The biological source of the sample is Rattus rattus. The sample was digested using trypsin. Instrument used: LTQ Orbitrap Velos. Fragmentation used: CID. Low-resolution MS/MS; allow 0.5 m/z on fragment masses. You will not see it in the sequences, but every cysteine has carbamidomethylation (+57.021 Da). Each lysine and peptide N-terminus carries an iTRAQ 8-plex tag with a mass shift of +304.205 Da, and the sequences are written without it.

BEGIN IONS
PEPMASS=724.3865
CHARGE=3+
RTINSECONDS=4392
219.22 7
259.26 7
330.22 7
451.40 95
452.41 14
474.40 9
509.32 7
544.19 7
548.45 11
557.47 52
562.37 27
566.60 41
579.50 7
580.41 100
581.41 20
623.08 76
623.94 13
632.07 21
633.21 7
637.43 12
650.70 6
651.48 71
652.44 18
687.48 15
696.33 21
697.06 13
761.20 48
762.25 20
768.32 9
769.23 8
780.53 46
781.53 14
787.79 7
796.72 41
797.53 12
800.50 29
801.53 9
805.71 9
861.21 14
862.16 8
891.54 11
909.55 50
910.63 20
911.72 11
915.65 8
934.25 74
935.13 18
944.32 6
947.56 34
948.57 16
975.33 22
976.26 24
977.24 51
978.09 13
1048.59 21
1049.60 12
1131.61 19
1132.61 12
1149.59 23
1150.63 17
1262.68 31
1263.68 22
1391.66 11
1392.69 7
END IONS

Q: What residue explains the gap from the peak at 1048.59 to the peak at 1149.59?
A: Here the gap is 101.00, a match for threonine (T) with its residue mass of 101.05.

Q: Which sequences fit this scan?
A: GFQYFTTLEEAEK (0.99)

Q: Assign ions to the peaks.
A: 580.41 -> y2, 451.40 -> y1, 623.08 -> b8-H2O++, 651.48 -> y3, 909.55 -> y5, 761.20 -> b10++, 780.53 -> y4, 796.72 -> b11++, 566.60 -> b7-H2O++, 947.56 -> b5, 1262.68 -> b8, 800.50 -> b4, 562.37 -> y7++ or y2-H2O, 1149.59 -> b7, 1263.68 -> b8 isotope, 1048.59 -> b6, 632.07 -> b8++, 696.33 -> b9++, 581.41 -> y2 isotope, 910.63 -> y5 isotope, 1131.61 -> b7-H2O, 652.44 -> y3 isotope, 1150.63 -> b7 isotope, 948.57 -> b5 isotope, 687.48 -> b9-H2O++, 452.41 -> y1 isotope, 781.53 -> y4 isotope, 861.21 -> b12++, 637.43 -> b3, 1049.60 -> b6 isotope, 1132.61 -> b7-H2O isotope, 891.54 -> y5-H2O, 1391.66 -> b9, 801.53 -> b4 isotope, 474.40 -> b5++, 768.32 -> y10++, 1392.69 -> b9 isotope, 509.32 -> b2

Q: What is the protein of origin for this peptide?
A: Sodium-independent sulfate anion transporter (Slc26a11, F1M067, Rattus norvegicus), residues 549 to 561.